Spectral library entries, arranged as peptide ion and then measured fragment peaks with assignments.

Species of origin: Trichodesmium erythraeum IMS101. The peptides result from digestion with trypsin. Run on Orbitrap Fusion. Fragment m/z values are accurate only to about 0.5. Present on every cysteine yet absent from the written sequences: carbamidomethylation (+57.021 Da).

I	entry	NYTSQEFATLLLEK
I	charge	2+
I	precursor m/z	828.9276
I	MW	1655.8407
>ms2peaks
136.02: 432 "Y immonium"
145.93: 130
147.04: 168 "y1"
175.08: 298
185.14: 158
191.00: 138
216.08: 186
227.08: 164
228.07: 428
233.07: 355
234.03: 150
240.04: 160
242.10: 171
249.99: 999 "a2"
251.07: 162
258.07: 240 "y2-H2O"
261.06: 322 "b2-NH3"
276.04: 398 "y2"
276.99: 160
278.08: 574 "b2"
317.02: 135
320.15: 129
330.10: 160
345.03: 176
361.12: 184 "b3-H2O"
362.01: 190 "b3-NH3"
375.10: 253
379.20: 188 "b3"
387.09: 158
388.09: 169
389.12: 432 "y3"
411.08: 158
413.13: 164
417.02: 128
431.16: 163
437.15: 142
443.14: 274
444.20: 160
478.14: 139
502.27: 351 "y4"
503.30: 142 "y4 isotope"
515.20: 133
528.11: 157
543.15: 129
544.22: 208
556.28: 202
587.19: 161
593.14: 141
615.30: 165 "y5"
618.23: 188
638.19: 312
639.87: 165 "y11^2"
642.23: 130
646.14: 166
669.41: 264
675.30: 152
682.11: 128
688.23: 156
701.30: 382
706.18: 174 "b6-NH3"
716.36: 303 "y6"
717.40: 180 "y6 isotope"
719.39: 194
725.23: 147
735.46: 168
736.33: 128
754.36: 151
772.43: 235
775.28: 374
776.27: 185
777.34: 143
781.14: 200
787.34: 507 "y7"
811.70: 230
832.35: 423
833.37: 213
845.95: 132
856.88: 207
859.23: 130
860.25: 149
872.37: 125
874.28: 153
890.16: 139
918.64: 132
934.51: 209 "y8"
935.51: 148 "y8 isotope"
947.36: 189
973.38: 185
990.31: 259
992.36: 137
1063.49: 144 "y9"
1064.48: 181
1119.33: 132
1122.44: 130
1191.48: 149 "y10"
1222.47: 162
1278.66: 251 "y11"
1337.38: 203
1379.62: 159 "y12"
1380.55: 172 "y12 isotope"
//
Estimated probability: 0.99

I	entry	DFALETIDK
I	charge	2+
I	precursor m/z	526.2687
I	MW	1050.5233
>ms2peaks
129.07: 719 "y1-H2O"
130.18: 252
131.04: 43
136.05: 166
136.96: 42
147.06: 154 "y1"
148.09: 40
157.08: 746
158.08: 175
175.13: 138
183.09: 48
185.09: 271
186.01: 60
187.02: 42
201.04: 115
212.03: 104
213.04: 61
215.07: 59
217.03: 50
226.10: 45
228.12: 61
229.09: 44
231.06: 44
235.09: 999 "a2"
236.11: 103
243.14: 121
244.11: 80
245.07: 48
246.12: 78
262.10: 155 "y2"
263.00: 226 "b2"
263.99: 40
272.18: 43
288.14: 135
289.17: 68
314.10: 75
325.11: 81
326.05: 77
334.05: 129 "b3"
335.07: 48
344.13: 56
375.16: 75 "y3"
384.13: 48
397.11: 94
409.16: 116
410.17: 70
411.15: 51
415.06: 73
417.18: 67
418.15: 40
425.14: 68
453.15: 68
454.15: 41
476.21: 131 "y4"
477.23: 40 "y4 isotope"
493.17: 48
494.16: 51
510.18: 96
511.18: 60
516.71: 64
530.21: 114
531.21: 121
532.18: 50
533.11: 50
534.19: 50
579.23: 83
580.26: 106
580.81: 60
581.28: 95
587.19: 88
588.20: 52
595.23: 48
596.30: 64
605.29: 165 "y5"
606.21: 82 "y5 isotope"
607.22: 46
608.22: 43
623.22: 47
650.24: 49
661.32: 125
662.23: 86
685.20: 43
686.28: 51
707.35: 131
708.30: 124
709.31: 80
718.27: 220 "y6"
719.29: 77 "y6 isotope"
735.30: 55
752.29: 59
775.41: 55
789.31: 303 "y7"
790.35: 120
820.35: 41
821.38: 62
822.41: 55
1031.50: 108
1032.53: 264
1033.54: 324
1034.50: 87
//
Estimated probability: 0.99

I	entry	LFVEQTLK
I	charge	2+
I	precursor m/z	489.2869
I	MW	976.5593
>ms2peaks
128.99: 273 "y1-H2O"
130.12: 150
135.99: 875
136.86: 128
137.34: 111
137.83: 79
147.05: 435 "y1"
157.99: 77
159.01: 157
169.08: 151
170.99: 88
175.05: 166
183.14: 101
185.08: 112
187.09: 247
197.14: 109
201.08: 143
212.11: 75
213.10: 74
215.14: 101
219.13: 92
223.10: 197
229.07: 110
230.14: 78
233.12: 866 "a2"
234.09: 124
240.08: 74
246.07: 75
249.04: 87
251.04: 89
258.03: 105
259.07: 115
260.20: 96
261.05: 300 "b2"
262.05: 182
267.01: 115
284.04: 103
286.06: 81
294.11: 178
295.05: 105
301.09: 80
323.01: 77
338.51: 85
341.08: 173
342.08: 83
343.11: 77
344.14: 74
357.08: 77
359.11: 119
361.16: 361 "y3"
364.08: 76
387.05: 81
388.14: 103
390.22: 78
393.10: 218
399.19: 81
408.24: 110
425.16: 101
432.05: 88
434.08: 78
440.05: 204
443.16: 75
446.06: 80
454.17: 126
455.21: 114
458.07: 177
459.15: 80
462.15: 76
467.92: 97
471.14: 110 "b4-H2O"
472.20: 168
487.16: 98
501.16: 97
502.15: 76
517.19: 116
532.70: 85
543.18: 114
557.26: 76
559.16: 96
571.22: 91
572.14: 140
574.19: 303
575.16: 114
584.12: 103
588.21: 102
593.21: 95
600.19: 131
618.23: 431 "y5"
619.26: 117 "y5 isotope"
699.29: 125 "y6-H2O"
706.19: 106
717.30: 999 "y6"
718.29: 498
721.24: 282
722.27: 74
735.28: 82
792.35: 93
798.28: 108
864.39: 392 "y7"
865.37: 296
//
Estimated probability: 0.99